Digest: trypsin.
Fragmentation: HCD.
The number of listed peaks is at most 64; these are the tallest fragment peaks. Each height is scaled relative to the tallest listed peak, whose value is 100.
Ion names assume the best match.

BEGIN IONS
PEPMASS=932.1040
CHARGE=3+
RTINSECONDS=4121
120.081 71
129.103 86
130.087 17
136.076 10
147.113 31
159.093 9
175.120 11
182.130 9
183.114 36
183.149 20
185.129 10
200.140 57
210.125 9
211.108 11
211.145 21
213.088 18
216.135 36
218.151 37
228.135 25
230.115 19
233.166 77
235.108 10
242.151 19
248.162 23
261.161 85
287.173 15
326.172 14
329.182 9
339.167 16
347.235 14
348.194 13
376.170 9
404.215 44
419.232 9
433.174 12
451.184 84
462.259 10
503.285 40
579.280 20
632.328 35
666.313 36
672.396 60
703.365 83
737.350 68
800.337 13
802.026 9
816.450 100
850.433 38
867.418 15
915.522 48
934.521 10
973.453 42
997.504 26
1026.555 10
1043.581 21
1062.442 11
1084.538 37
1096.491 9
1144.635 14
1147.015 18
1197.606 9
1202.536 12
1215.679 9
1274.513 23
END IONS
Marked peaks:
* 147.11 = y1 +K
* 248.16 = y2 +T
* 462.26 = y4 +DV
* 672.40 = y6 +PL
* 867.42 = y14++
* 973.45 = y16++ +PD
* 1096.49 = y18++ +MD
* 1147.02 = y19++ +T
* 261.16 = b2 +LF
* 129.10 = y1-H2O
* 130.09 = y1-NH3
* 1202.54 = y20-NH3++
* 233.17 = a2
* 326.17 = DPL internal
* 120.08 = imm. F
Best hit: LFIQTMDPDHEDRFDFDPLDVTK, 0.85 / anything else, 0.15
Mods: none | Molecular formula: C125H184N30O41S | Calculated monoisotopic mass: 2793.2956 Da | Share of listed intensity explained: 31% | Bonds covered: 9 of 22 | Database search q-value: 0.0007 | Observed mass: 2793.290 Da | Order not shown by the fragments: L1-F2, I3-Q4, M6-D7, P8-D9, H10-D17, P18-L19, D20-V21